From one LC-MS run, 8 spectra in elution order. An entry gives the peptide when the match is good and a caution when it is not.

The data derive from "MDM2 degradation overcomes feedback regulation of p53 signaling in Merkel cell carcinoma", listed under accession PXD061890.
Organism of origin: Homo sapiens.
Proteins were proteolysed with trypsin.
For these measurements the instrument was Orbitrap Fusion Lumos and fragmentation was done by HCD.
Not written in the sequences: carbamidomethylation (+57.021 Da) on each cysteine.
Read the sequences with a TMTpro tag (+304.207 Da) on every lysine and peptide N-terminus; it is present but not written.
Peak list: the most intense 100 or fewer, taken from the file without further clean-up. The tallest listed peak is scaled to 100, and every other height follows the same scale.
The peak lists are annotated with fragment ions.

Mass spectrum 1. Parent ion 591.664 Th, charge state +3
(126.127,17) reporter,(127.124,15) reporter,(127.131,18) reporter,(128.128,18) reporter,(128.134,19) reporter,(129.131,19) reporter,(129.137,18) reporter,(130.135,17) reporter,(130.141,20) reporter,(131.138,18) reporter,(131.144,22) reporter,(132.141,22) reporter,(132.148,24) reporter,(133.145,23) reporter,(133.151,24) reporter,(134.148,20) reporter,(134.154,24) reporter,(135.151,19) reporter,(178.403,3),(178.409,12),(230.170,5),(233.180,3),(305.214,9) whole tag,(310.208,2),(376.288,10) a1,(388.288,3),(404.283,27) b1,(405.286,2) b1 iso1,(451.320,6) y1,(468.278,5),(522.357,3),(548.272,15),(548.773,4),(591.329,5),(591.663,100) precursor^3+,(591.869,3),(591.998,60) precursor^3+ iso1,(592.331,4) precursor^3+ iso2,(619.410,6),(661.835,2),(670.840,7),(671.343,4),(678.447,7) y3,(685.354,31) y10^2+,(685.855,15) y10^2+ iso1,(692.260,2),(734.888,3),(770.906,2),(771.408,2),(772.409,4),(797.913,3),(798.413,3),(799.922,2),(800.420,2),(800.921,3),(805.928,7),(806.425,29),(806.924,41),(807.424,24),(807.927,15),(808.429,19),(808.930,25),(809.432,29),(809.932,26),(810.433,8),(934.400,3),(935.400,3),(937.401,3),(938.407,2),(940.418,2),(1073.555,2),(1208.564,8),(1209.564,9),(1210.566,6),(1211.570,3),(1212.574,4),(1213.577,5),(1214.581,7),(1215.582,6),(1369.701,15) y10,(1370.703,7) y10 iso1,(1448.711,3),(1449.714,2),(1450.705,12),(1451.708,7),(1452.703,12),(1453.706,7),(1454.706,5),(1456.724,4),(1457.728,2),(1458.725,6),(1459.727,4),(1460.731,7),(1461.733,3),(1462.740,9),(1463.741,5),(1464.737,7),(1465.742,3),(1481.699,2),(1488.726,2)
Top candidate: VPSGQNADVQK with a sodium ion in place of a proton (+21.982 Da); the site is not settled
Conf.: very likely, 90%
Other candidates: none
Species: Homo sapiens

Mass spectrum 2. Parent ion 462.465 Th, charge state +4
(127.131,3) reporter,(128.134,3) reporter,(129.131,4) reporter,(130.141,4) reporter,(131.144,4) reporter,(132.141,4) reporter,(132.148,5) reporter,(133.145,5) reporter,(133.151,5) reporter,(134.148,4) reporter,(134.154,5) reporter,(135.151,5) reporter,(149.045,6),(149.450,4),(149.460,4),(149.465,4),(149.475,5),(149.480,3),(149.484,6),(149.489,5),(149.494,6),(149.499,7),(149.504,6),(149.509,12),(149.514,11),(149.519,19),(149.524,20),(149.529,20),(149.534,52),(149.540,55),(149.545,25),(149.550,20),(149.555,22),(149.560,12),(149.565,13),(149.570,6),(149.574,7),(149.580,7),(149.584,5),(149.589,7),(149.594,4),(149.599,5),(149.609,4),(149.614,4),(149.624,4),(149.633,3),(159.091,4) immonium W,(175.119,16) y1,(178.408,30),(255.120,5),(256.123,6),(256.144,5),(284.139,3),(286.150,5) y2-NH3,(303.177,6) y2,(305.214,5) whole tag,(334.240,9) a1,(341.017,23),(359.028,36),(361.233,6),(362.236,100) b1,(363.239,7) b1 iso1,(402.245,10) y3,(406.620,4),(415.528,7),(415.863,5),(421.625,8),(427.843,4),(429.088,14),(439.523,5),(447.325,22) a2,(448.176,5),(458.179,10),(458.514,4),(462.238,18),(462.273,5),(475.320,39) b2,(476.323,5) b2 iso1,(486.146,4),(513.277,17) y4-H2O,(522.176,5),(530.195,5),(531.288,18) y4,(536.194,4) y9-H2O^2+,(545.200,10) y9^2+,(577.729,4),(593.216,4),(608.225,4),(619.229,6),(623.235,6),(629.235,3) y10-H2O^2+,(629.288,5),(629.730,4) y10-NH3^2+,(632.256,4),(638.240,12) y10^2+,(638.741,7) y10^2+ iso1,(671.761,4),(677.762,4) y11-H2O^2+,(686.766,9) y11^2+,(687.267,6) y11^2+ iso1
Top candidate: GLPWSCSADEVQR plus a calcium ion in place of two protons (+37.947 Da), site not determined
Conf.: very likely, 90%
Other candidates: none
Species: Homo sapiens

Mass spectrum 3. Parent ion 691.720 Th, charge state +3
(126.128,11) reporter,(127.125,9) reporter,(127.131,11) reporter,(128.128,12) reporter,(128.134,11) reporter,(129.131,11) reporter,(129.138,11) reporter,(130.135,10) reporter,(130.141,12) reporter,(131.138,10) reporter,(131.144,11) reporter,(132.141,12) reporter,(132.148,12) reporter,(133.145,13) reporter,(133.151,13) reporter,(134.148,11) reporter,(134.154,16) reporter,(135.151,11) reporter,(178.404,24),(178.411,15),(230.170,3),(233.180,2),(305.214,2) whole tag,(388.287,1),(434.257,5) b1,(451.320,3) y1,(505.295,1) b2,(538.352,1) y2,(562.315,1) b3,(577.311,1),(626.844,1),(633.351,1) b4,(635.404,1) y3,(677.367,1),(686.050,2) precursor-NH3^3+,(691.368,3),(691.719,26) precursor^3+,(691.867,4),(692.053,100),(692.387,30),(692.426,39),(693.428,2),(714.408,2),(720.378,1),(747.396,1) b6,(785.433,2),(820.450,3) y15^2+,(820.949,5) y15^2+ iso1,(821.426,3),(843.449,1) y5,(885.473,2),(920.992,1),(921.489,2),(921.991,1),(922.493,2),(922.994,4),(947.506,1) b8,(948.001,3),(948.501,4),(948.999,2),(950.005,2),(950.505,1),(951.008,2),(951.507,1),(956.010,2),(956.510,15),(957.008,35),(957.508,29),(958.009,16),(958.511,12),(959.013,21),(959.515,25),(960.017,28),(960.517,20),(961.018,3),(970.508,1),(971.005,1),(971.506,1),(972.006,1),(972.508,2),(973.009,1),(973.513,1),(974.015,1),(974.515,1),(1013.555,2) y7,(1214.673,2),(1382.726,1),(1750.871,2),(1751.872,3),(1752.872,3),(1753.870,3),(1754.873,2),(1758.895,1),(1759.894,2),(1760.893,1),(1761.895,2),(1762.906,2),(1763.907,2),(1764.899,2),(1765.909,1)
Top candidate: EAGAGGLSIAVEGPSK and a sodium ion in place of a proton (+21.982 Da), position not fixed by the fragments
Conf.: very likely, 90%
Other candidates: none

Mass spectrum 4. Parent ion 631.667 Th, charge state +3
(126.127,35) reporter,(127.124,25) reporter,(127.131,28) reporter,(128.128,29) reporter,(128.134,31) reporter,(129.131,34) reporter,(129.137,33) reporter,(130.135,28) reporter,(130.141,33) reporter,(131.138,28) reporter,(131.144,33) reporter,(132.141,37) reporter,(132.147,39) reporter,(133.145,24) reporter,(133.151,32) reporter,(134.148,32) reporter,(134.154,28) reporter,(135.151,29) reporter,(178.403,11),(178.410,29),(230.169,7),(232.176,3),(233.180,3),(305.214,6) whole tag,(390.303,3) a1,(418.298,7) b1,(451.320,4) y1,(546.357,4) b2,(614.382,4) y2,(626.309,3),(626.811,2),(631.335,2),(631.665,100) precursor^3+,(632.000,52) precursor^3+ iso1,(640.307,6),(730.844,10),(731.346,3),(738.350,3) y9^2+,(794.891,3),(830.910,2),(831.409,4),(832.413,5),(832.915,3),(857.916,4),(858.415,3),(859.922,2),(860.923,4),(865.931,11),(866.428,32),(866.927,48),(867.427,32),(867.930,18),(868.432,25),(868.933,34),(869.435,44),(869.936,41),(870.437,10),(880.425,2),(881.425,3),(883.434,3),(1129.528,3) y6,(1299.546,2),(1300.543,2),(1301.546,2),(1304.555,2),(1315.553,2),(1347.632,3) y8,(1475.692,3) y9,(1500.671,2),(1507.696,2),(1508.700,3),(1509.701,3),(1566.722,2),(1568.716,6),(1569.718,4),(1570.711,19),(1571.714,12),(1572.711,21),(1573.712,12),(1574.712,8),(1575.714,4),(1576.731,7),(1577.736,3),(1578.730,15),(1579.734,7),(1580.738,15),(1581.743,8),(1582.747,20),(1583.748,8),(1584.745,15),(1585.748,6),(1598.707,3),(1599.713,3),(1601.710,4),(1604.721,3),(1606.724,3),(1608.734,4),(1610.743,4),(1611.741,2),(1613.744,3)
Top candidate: LQAFGFCEYK plus a sodium ion in place of a proton (+21.982 Da), site not determined
Conf.: toss-up, 40%
Other candidates: none

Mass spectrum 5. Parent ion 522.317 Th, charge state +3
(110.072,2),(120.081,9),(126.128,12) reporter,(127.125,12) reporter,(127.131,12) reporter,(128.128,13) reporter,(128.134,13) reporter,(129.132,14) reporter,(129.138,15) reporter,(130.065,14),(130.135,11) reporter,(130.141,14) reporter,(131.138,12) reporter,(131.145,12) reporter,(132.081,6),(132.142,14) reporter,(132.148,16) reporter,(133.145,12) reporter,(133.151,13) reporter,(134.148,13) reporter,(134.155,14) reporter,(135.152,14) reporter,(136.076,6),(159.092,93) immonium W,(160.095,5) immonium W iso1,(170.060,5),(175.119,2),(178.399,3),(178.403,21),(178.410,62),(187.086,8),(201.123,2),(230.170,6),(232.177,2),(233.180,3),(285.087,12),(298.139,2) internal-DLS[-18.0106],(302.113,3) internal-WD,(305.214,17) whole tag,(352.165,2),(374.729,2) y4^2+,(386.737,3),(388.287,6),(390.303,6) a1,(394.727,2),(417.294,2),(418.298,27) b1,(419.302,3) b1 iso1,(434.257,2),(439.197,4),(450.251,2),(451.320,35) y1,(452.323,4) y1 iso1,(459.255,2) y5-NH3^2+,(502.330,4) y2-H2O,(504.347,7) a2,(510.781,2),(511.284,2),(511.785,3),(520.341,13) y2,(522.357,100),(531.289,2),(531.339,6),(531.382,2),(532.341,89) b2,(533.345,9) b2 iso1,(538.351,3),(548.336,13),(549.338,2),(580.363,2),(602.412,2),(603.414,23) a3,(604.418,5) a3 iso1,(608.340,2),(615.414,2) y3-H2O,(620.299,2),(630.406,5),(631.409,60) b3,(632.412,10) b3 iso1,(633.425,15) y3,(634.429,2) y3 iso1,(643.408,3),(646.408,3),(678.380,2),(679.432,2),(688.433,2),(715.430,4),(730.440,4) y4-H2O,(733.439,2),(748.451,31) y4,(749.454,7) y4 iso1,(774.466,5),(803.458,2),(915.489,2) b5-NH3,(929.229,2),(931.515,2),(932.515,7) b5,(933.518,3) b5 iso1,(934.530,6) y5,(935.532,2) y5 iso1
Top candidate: LNVWDLS[-18.0106]K
Conf.: very likely, 90%
Other candidates: none
Intensity explained: 67%

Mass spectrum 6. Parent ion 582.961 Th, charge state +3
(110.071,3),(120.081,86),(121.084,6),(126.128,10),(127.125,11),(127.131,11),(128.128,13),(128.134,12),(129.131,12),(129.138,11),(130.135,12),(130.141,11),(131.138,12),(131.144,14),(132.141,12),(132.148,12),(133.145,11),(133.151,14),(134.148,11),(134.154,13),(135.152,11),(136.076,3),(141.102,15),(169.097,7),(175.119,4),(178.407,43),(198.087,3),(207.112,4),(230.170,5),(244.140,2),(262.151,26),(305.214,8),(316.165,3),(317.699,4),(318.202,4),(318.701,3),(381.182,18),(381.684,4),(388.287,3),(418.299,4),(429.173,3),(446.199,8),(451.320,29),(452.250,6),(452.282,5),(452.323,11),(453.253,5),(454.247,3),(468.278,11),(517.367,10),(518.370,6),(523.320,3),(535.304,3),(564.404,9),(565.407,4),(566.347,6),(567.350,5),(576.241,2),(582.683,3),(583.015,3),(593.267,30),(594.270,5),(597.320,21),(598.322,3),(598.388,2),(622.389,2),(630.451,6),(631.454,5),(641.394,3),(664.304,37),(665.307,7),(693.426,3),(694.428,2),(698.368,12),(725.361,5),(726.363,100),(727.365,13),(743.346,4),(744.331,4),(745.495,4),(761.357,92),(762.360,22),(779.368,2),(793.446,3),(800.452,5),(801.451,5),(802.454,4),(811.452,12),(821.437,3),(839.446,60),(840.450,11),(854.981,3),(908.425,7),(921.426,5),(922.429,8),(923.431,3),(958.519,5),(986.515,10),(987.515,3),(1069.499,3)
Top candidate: no reliable match

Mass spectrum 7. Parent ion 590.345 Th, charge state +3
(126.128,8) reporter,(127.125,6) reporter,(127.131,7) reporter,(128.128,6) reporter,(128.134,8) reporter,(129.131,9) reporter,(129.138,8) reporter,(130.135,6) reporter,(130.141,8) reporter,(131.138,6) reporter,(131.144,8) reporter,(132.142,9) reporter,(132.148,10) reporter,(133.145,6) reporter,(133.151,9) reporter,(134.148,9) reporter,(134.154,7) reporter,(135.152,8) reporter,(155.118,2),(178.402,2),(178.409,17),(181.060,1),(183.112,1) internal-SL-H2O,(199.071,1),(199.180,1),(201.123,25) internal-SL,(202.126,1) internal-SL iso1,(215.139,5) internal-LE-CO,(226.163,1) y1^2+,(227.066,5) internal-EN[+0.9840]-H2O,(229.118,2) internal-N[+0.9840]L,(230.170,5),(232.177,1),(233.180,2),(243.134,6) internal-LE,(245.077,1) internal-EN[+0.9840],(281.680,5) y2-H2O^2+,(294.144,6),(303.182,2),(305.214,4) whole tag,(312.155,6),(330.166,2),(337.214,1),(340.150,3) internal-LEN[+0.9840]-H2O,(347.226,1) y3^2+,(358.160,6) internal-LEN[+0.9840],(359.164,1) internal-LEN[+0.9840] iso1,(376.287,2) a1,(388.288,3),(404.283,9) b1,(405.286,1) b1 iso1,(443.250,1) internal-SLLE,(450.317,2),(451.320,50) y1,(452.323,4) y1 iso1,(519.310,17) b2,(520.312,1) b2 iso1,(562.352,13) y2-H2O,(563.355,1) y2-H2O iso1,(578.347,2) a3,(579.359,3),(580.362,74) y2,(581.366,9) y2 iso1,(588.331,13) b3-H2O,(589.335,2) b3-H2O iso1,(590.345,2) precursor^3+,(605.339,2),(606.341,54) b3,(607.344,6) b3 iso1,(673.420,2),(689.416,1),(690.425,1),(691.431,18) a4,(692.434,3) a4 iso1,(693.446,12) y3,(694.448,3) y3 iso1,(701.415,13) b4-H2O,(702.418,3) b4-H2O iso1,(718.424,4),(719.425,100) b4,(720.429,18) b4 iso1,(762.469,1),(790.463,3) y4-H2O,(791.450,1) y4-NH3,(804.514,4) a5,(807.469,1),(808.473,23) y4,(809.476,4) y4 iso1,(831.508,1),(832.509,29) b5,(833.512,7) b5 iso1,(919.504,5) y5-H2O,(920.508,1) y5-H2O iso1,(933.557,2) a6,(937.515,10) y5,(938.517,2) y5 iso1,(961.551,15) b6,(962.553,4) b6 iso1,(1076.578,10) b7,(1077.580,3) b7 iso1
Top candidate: VDSLLEN[+0.9840]LEK
Conf.: near certain, 99%
Other candidates: none
Intensity explained: 92%

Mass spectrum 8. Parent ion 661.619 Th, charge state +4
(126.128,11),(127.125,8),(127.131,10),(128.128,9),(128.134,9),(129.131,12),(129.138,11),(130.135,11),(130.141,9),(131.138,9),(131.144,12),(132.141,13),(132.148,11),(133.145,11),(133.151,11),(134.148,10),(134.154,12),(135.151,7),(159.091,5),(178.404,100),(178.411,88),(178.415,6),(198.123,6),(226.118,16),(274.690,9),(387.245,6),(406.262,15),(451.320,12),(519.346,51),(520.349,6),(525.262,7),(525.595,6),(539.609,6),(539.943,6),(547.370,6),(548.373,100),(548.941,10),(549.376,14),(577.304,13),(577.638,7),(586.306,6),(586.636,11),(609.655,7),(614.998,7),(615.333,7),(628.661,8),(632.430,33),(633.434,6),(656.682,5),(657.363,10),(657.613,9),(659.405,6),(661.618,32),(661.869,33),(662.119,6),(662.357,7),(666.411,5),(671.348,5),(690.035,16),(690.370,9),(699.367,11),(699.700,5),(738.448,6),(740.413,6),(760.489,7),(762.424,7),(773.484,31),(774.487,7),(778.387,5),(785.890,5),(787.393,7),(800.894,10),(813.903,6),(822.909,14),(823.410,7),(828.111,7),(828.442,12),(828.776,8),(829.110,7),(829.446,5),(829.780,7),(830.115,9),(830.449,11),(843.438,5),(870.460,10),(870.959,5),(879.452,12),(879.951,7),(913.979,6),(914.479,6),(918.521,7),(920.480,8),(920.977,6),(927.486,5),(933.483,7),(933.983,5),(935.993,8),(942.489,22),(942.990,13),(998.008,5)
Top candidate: unassigned